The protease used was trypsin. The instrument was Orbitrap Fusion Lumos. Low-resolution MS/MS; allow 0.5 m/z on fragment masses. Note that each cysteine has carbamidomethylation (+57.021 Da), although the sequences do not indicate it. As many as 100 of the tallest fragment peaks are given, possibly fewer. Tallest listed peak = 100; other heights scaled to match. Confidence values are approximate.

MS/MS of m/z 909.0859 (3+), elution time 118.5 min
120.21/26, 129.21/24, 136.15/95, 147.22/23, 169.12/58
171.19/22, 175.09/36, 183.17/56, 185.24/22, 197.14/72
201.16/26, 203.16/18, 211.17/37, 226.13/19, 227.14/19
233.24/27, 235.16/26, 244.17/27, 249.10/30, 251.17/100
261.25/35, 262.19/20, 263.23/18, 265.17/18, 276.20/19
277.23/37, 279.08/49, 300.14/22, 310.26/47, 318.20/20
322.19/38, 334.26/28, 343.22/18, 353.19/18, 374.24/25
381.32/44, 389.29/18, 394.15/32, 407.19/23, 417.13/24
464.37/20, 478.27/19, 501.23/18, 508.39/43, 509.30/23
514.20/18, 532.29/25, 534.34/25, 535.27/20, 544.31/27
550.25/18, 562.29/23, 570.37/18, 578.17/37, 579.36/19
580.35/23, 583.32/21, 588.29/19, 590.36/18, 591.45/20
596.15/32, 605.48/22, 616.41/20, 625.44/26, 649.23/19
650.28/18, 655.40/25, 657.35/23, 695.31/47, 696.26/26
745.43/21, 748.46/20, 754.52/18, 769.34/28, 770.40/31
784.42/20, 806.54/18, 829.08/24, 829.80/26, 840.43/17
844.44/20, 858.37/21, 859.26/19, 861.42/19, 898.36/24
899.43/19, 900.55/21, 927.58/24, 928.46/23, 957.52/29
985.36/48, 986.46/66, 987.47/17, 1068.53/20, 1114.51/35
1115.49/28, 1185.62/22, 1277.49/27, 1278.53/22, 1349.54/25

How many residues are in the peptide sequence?
22 residues.

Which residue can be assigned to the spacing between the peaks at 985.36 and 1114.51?
The residue mass of glutamate (E) is 129.04, which matches the gap of 129.15.

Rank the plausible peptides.
DYDSDVYPIPVIAYESENFWFR
Confidence in the match: 0.99

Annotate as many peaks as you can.
120.21 -> imm F; 136.15 -> imm Y; 175.09 -> y1; 251.17 -> a2; 279.08 -> b2; 322.19 -> y2; 394.15 -> b3; 508.39 -> y3; 578.17 -> b5-H2O; 596.15 -> b5; 655.40 -> y4; 695.31 -> b6; 696.26 -> b6 isotope; 769.34 -> y5; 806.54 -> b14++; 858.37 -> b7; 898.36 -> y6; 985.36 -> y7; 1068.53 -> b9; 1114.51 -> y8; 1115.49 -> y8 isotope; 1277.49 -> y9; 1278.53 -> y9 isotope